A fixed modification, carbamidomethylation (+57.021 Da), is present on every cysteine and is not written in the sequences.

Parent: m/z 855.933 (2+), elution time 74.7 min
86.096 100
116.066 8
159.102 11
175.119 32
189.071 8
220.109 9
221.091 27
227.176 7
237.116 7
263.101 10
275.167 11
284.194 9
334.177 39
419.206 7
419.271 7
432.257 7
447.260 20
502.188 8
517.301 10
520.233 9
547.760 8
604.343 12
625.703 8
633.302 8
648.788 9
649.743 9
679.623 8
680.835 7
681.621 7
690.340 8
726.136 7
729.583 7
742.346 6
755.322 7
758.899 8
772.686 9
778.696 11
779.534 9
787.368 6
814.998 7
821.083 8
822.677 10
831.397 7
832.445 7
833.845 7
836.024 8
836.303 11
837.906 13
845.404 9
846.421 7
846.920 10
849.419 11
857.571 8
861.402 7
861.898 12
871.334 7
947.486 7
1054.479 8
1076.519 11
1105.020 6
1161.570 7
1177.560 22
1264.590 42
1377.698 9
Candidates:
1. YGILSTEDDISQTLR (prob. 0.99)
Mods: none; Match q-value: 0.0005; From protein: Small ribosomal subunit protein uS4 (rpsD, I3R8A8); Taxon: Haloferax mediterranei; Neutral mass: 1709.851 Da
Assignments:
L/I immonium 86.10
y1+ 175.12
b2+ 221.09
int. IL 227.18
int. GIL 284.19
b3+ 334.18
b4+ 447.26
y4+ 517.30
y5+ 604.34
y12-NH3++ 680.84
y7+ 832.45
prec-H2O++ 846.92
b8-H2O+ 861.40
y8+ 947.49
y9+ 1076.52
y10+ 1177.56
y11+ 1264.59
y12+ 1377.70

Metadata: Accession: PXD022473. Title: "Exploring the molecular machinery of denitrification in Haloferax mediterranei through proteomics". Sample: Haloferax mediterranei ATCC 33500. Digestion of the proteins employed trypsin. The spectra were recorded with CID fragmentation.